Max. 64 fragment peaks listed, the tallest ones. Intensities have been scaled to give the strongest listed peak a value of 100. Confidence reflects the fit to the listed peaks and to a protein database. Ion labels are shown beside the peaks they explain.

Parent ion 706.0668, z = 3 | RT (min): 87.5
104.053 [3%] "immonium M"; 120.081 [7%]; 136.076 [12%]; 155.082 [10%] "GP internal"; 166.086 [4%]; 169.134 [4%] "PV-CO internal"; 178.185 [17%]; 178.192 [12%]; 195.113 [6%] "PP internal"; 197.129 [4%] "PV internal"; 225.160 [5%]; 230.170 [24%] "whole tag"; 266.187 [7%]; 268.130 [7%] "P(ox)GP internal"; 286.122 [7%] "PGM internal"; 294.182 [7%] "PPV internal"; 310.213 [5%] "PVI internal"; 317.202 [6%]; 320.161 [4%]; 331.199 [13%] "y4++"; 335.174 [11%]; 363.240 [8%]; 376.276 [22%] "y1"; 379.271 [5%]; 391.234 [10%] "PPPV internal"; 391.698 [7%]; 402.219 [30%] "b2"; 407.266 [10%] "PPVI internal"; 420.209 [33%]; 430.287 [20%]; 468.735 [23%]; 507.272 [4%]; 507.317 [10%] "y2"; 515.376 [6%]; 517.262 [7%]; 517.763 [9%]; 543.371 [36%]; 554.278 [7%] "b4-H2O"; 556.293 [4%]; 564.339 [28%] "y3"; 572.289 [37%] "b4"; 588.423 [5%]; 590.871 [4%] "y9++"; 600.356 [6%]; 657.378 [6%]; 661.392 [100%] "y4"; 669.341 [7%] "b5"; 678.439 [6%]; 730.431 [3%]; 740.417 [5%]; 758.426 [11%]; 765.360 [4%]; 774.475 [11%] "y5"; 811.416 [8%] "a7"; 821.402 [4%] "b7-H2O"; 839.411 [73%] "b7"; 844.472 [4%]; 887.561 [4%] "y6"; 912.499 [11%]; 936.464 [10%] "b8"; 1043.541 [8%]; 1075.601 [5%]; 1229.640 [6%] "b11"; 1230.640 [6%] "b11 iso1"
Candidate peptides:
1) (tmt)-GDP(ox)GPP(ox)GPPPVILPGMK(tmt) [favoured]
Observed mass: 2115.179 Da

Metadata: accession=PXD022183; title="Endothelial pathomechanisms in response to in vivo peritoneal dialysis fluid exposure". Material from Homo sapiens was analysed. Proteins were digested with trypsin. The instrument in this experiment was Q Exactive; ions were fragmented by HCD.